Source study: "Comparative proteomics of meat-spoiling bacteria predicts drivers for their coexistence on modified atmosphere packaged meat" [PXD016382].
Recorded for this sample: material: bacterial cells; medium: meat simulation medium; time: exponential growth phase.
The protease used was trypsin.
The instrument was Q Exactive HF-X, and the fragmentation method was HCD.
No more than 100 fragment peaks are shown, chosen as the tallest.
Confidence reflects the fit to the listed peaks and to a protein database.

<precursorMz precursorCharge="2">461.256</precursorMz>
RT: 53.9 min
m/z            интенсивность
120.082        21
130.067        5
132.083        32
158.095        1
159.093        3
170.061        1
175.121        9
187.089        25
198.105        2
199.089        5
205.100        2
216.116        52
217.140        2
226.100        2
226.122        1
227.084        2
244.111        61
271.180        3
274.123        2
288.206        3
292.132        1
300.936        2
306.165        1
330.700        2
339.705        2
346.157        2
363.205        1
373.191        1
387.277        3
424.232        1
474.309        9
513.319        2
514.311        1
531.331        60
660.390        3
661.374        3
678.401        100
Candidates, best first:
  GWFGSVLR | very high, 99%
Elemental formula: C44H64N12O10 | Calculated mass: 920.4868 Da | Intensity explained: 81% | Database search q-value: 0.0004 | Observed mass: 920.497 Da | Order taken from the database: G1-W2
What each peak is: {"y6": 678.40, "b2": 244.11, "y5": 531.33, "a2": 216.12, "imm. F": 120.08, "y4": 474.31, "y1": 175.12, "y2-NH3": 271.18, "imm. W": 159.09, "y3": 387.28, "y6-H2O": 660.39, "y6-NH3": 661.37, "y2": 288.21, "internal-FG": 205.10, "y5-H2O": 513.32, "internal-FGS-H2O": 274.12, "y6^2": 339.71, "b2-H2O": 226.10, "y6-H2O^2": 330.70, "y7-NH3^2": 424.23, "y1-NH3": 158.10, "internal-FGS": 292.13}